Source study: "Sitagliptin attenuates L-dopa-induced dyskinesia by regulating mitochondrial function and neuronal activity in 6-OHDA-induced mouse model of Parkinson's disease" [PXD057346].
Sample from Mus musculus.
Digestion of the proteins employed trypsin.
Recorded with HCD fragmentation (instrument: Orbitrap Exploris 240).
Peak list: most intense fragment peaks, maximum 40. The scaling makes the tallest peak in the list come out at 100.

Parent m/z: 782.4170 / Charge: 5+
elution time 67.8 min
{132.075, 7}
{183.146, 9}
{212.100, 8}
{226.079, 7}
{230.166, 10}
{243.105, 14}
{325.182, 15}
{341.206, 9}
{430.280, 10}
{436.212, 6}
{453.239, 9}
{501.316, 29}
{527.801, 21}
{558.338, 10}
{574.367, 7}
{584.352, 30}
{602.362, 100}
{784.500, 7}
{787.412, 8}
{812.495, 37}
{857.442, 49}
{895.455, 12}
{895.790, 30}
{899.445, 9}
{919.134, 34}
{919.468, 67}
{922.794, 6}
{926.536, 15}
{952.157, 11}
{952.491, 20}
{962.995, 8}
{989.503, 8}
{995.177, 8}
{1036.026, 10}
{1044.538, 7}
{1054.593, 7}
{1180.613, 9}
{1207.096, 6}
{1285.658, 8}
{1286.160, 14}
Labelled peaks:
212.100 int. NP
230.166 whole tag
243.105 int. NQ
325.182 int. PLN
430.280 b2
453.239 int. PLNQ
501.316 b3
574.367 a4
584.352 b4-H2O
602.362 b4
784.500 a6
812.495 b6
857.442 y21+++
895.455 y22+++
895.790 y22+++ 13C
919.134 y23+++
919.468 y23+++ 13C
926.536 b7
952.157 y24+++
952.491 y24+++ 13C
1036.026 y16-NH3++
1044.538 y16++
1054.593 b8
1285.658 y21++
1286.160 y21++ 13C
Possible identities:
1. [+229.1629]-TVATPLNQVANPNSAIFGGARPREEVVQK[+229.1629]EQE [strong]
Modifications: a TMT 6/10/11-plex tag on the N-terminus and a TMT 6/10/11-plex tag on K29; Formula: C164[13C]8H281N47[15N]2O54; Calculated mass: 3907.0958 Da; Mass error: -12.0 ppm; Intensity explained: 81%; Bonds covered: 10 of 31; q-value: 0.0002